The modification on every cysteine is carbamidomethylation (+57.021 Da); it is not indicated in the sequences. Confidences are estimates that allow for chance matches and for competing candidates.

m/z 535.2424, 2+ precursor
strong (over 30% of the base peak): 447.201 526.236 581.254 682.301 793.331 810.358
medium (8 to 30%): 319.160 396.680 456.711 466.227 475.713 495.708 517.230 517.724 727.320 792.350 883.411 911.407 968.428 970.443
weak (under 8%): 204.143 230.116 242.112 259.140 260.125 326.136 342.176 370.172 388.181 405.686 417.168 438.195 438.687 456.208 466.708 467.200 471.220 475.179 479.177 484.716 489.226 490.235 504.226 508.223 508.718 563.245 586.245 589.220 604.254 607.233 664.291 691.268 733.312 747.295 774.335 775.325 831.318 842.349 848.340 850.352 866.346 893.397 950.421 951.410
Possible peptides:
1. TGTQTDFDGK (firm)
Elemental formula: C44H68N12O19; Monoisotopic mass: 1068.4724 Da; Share of listed intensity explained: 74%; Bond coverage: 8 of 9; Order not fixed by the main ion series: G9-K10
Peak identities: 319.16 -> y3 | 466.23 -> y4 | 581.25 -> y5 | 682.30 -> y6 | 810.36 -> y7 | 405.69 -> y7++ | 911.41 -> y8 | 456.21 -> y8++ | 968.43 -> y9 | 484.72 -> y9++ | 260.13 -> b3 | 388.18 -> b4 | 489.23 -> b5 | 604.25 -> b6 | 866.35 -> b8 | 563.25 -> y5-H2O | 664.29 -> y6-H2O | 792.35 -> y7-H2O | 793.33 -> y7-NH3 | 396.68 -> y7-H2O++ | 893.40 -> y8-H2O | 447.20 -> y8-H2O++ | 950.42 -> y9-H2O | 475.71 -> y9-H2O++ | 242.11 -> b3-H2O | 370.17 -> b4-H2O | 471.22 -> b5-H2O | 586.25 -> b6-H2O | 733.31 -> b7-H2O | 848.34 -> b8-H2O | 526.24 -> precursor-H2O++ | 479.18 -> int. TDFD

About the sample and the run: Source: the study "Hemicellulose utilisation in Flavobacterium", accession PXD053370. Taxonomy: Flavobacterium sp. F52. Sample conditions: material: whole cells; medium: minimal A medium with glucose. Protease used: trypsin. Data were collected on Orbitrap Fusion.